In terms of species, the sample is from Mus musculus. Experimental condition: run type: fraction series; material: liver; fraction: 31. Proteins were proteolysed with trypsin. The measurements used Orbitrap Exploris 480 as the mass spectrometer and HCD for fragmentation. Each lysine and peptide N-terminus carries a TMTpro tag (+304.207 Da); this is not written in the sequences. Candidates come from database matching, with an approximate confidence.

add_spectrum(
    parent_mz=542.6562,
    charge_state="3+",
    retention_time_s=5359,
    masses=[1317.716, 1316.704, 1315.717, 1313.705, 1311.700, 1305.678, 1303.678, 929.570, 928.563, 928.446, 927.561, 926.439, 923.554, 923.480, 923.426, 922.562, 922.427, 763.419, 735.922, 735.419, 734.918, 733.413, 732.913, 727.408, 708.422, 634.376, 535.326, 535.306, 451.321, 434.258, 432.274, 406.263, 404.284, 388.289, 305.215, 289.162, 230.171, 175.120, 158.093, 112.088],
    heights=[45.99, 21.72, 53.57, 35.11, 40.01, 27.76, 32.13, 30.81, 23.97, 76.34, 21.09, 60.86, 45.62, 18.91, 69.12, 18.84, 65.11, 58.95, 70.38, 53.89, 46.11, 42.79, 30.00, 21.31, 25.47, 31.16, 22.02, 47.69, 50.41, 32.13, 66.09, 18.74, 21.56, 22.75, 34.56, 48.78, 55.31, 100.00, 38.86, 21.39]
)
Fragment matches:
m/z 112.088: imm(R-NH3)
m/z 158.093: y1-NH3
m/z 175.120: y1
m/z 305.215: intact tag
m/z 406.263: a1
m/z 432.274: y4 2+
m/z 434.258: b1
m/z 535.306: b2
m/z 735.419: a4
m/z 763.419: b4
Interpretation: ETLDQQKR
Assignment confidence: 0.99
Alternative assignments: none
PTMs: only the fixed ones | Formula: C57[13C]14H122N16[15N]4O22 | Mass error: +4.5 ppm | Intensity explained: 29% | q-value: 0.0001 | From protein: Coatomer subunit alpha (Copa, Q8CIE6) | Position in protein: 1076-1083 | Taxon: Mus musculus | Observed mass: 1624.947 Da